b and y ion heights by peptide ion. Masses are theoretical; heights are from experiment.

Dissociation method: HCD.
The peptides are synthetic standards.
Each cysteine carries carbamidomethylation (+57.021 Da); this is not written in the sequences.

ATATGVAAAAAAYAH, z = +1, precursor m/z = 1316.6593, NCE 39
156.077 (I=999) y1
173.092 (I=130) b2
227.114 (I=450) y2
244.129 (I=50) b3
390.177 (I=180) y3
402.198 (I=60) b5
461.214 (I=80) y4
501.267 (I=160) b6
532.251 (I=70) y5
572.304 (I=120) b7
603.289 (I=50) y6
643.341 (I=80) b8
714.378 (I=100) b9
785.415 (I=90) b10

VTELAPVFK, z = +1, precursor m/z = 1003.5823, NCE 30
147.113 (I=20) y1
201.123 (I=30) b2
294.181 (I=290) y2
330.166 (I=130) b3
393.250 (I=30) y3
443.250 (I=110) b4
490.302 (I=999) y4
514.287 (I=100) b5
561.340 (I=180) y5
611.340 (I=50) b6
674.424 (I=80) y6
710.408 (I=30) b7
803.466 (I=20) y7

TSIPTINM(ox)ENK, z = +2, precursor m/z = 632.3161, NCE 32
147.113 (I=30) y1
189.087 (I=220) b2
261.156 (I=60) y2
302.171 (I=20) b3
390.198 (I=20) y3
481.734 (I=869) y8 2+
537.234 (I=40) y4
538.276 (I=50) y9 2+
651.277 (I=150) y5
764.361 (I=160) y6
865.408 (I=200) y7
962.461 (I=999) y8
1075.545 (I=30) y9

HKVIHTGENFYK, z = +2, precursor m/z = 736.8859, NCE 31
147.113 (I=170) y1
266.161 (I=759) b2
310.176 (I=310) y2
365.230 (I=470) b3
451.746 (I=30) b8 2+
457.245 (I=90) y3
478.314 (I=260) b4
498.233 (I=50) y8 2+
508.767 (I=290) b9 2+
554.775 (I=30) y9 2+
571.287 (I=120) y4
582.301 (I=440) b10 2+
604.309 (I=50) y10 2+
615.373 (I=190) b5
663.833 (I=240) b11 2+
668.356 (I=400) y11 2+
700.330 (I=40) y5
716.420 (I=70) b6
757.352 (I=250) y6
858.399 (I=410) y7
902.484 (I=60) b8
995.458 (I=639) y8
1016.527 (I=90) b9
1108.542 (I=609) y9
1163.596 (I=150) b10
1207.611 (I=999) y10
1326.659 (I=90) b11
1335.706 (I=150) y11

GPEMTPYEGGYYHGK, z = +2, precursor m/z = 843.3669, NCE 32
147.113 (I=30) y1
155.081 (I=230) b2
204.134 (I=100) y2
284.124 (I=589) b3
341.193 (I=220) y3
415.165 (I=80) b4
504.257 (I=110) y4
516.212 (I=170) b5
585.764 (I=90) y10 2+
636.288 (I=30) y11 2+
724.341 (I=50) y6
781.363 (I=190) y7
910.405 (I=110) y8
1073.469 (I=90) y9
1170.521 (I=999) y10
1271.569 (I=210) y11
1402.610 (I=70) y12
1531.652 (I=30) y13

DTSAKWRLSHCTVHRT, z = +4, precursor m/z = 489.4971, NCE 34
120.066 (I=330) y1
207.116 (I=80) y3 2+
217.082 (I=220) b2
256.651 (I=40) y4 2+
276.167 (I=80) y2
307.174 (I=20) y5 2+
387.190 (I=200) y6 2+
394.872 (I=30) b10 3+
413.226 (I=490) y3
423.217 (I=40) b7 2+
448.216 (I=50) b11 3+
455.719 (I=90) y7 2+
484.914 (I=90) y11 3+
499.235 (I=30) y8 2+
512.294 (I=300) y4
523.275 (I=30) b9 2+
527.612 (I=270) y12 3+
551.291 (I=300) y13 3+
555.777 (I=40) y9 2+
580.302 (I=999) y14 3+
591.804 (I=140) b10 2+
613.342 (I=260) y5
613.985 (I=90) y15 3+
633.828 (I=70) y10 2+
671.820 (I=20) b11 2+
726.867 (I=260) y11 2+
773.372 (I=160) y6
790.915 (I=110) y12 2+

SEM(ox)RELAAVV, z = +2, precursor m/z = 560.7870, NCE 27
118.086 (I=80) y1
217.082 (I=10) b2
217.155 (I=190) y2
381.676 (I=30) b6 2+
417.195 (I=170) b7 2+
452.713 (I=340) b8 2+
502.247 (I=60) b9 2+
649.261 (I=20) b5
762.345 (I=60) b6
833.382 (I=170) b7
904.419 (I=999) b8
1003.488 (I=220) b9

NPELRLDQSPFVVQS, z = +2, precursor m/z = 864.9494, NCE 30
106.050 (I=50) y1
212.103 (I=130) b2
234.108 (I=629) y2
333.177 (I=310) y3
341.146 (I=100) b3
419.725 (I=20) b7 2+
432.245 (I=50) y4
454.230 (I=50) b4
483.754 (I=60) b8 2+
527.270 (I=300) b9 2+
575.796 (I=619) b10 2+
610.331 (I=140) b5
649.330 (I=999) b11 2+
676.366 (I=250) y6
698.865 (I=500) b12 2+
723.415 (I=90) b6
748.399 (I=50) b13 2+
763.398 (I=40) y7
812.428 (I=50) b14 2+
838.442 (I=390) b7
966.500 (I=390) b8
1053.532 (I=969) b9
1150.585 (I=20) b10
1275.669 (I=40) y11
1297.654 (I=619) b11
1388.753 (I=30) y12
1396.722 (I=749) b12
1495.790 (I=529) b13

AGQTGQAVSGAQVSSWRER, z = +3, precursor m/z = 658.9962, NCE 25
129.066 (I=40) b2
257.124 (I=100) b3
358.172 (I=120) b4
415.194 (I=30) b5
543.252 (I=30) b6
588.299 (I=60) y10 2+
614.289 (I=30) b7
631.815 (I=310) y11 2+
681.350 (I=320) y12 2+
713.358 (I=20) b8
716.868 (I=509) y13 2+
780.898 (I=280) y14 2+
809.408 (I=959) y15 2+
859.932 (I=999) y16 2+
923.961 (I=40) y17 2+
952.472 (I=20) y18 2+

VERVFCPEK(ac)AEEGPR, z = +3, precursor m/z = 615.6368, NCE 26
175.119 (I=10) y1
229.118 (I=40) b2
272.172 (I=40) y2
316.182 (I=10) b5 2+
329.193 (I=260) y3
329.661 (I=10) y6 2+
385.219 (I=50) b3
396.197 (I=140) b6 2+
414.714 (I=140) y7 2+
444.723 (I=30) b7 2+
458.236 (I=220) y4
484.288 (I=60) b4
509.245 (I=50) b8 2+
527.762 (I=609) y9 2+
587.278 (I=490) y5
594.298 (I=230) b9 2+
607.777 (I=160) y10 2+
629.816 (I=100) b10 2+
631.356 (I=330) b5
658.315 (I=999) y6
694.337 (I=30) b11 2+
791.387 (I=739) b6
808.896 (I=80) y13 2+
828.421 (I=599) y7
873.417 (I=60) y14 2+
957.464 (I=90) y8
1017.482 (I=210) b8
1054.516 (I=320) y9
1187.588 (I=70) b9